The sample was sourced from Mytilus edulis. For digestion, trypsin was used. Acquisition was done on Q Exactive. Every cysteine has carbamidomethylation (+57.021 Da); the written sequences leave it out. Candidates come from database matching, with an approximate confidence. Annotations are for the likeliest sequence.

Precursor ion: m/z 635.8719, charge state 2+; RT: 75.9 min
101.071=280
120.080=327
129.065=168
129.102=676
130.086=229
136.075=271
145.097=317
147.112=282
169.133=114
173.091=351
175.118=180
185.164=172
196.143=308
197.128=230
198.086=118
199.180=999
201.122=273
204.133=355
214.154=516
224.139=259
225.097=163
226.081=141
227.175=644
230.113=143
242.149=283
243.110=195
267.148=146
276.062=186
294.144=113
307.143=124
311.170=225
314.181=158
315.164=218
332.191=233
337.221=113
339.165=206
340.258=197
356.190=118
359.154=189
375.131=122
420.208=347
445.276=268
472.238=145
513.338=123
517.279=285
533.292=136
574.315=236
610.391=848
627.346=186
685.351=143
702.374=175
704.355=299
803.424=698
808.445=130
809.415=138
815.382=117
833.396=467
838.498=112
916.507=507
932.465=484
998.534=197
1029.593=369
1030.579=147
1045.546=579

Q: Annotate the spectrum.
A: 803.42 (y7); 129.10 (y1-H2O); 214.15 (a2); 916.51 (y8); 1029.59 (y9); 204.13 (y2); 242.15 (b2); 147.11 (y1); 101.07 (a1); 445.28 (y4); 224.14 (b2-H2O); 574.32 (y5); 332.19 (y3); 130.09 (y1-NH3); 315.16 (y3-NH3); 340.26 (IIL internal); 359.15 (TQE internal); 702.37 (y6); 314.18 (y3-H2O); 472.24 (LTQE internal); 685.35 (y6-NH3); 337.22 (b3-H2O)

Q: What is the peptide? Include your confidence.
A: QIILTQELQGK, 0.99

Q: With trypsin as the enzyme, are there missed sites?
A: Count: 0.